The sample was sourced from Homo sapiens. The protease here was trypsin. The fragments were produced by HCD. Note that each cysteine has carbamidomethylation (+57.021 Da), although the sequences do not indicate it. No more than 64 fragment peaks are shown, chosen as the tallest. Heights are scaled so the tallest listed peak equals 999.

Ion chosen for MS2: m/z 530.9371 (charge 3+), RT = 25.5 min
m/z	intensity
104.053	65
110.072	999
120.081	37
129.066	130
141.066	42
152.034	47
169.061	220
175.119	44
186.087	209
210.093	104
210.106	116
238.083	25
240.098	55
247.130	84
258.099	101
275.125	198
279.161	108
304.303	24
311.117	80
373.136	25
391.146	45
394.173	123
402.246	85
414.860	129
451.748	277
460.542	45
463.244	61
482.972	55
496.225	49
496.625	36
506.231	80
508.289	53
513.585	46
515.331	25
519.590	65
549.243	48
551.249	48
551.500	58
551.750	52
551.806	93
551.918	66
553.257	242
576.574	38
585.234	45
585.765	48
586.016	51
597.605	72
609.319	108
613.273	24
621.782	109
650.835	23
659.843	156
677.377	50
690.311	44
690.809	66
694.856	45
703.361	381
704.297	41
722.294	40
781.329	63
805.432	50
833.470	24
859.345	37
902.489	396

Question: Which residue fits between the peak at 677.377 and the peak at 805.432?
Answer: Observed 128.055, residue mass 128.059, matched to glutamine (Q).

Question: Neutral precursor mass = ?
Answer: With 1.00728 as the proton mass, (m/z − 1.00728) × 3 = 1589.789 Da.

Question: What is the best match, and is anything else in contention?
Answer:
1. GQSTDSLPQTICRK (confidence 99%)

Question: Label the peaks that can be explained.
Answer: {"b2-NH3": 169.061, "b2": 186.087, "int(STDS)": 391.146, "y7++": 451.748, "y3": 463.244, "y8++": 508.289, "y9++": 551.806, "y10++": 609.319, "y11-H2O++": 650.835, "y11++": 659.843, "y5": 677.377, "y12++": 703.361, "y6": 805.432, "y7": 902.489}

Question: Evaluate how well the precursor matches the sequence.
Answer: The theoretical m/z is 530.9350, which gives an error of +4.0 ppm.

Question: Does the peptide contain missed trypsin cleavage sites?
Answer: 1, namely after R13.

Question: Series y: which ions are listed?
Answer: y3, y5, y6, y7, y8, y9, y10, y11 and y12.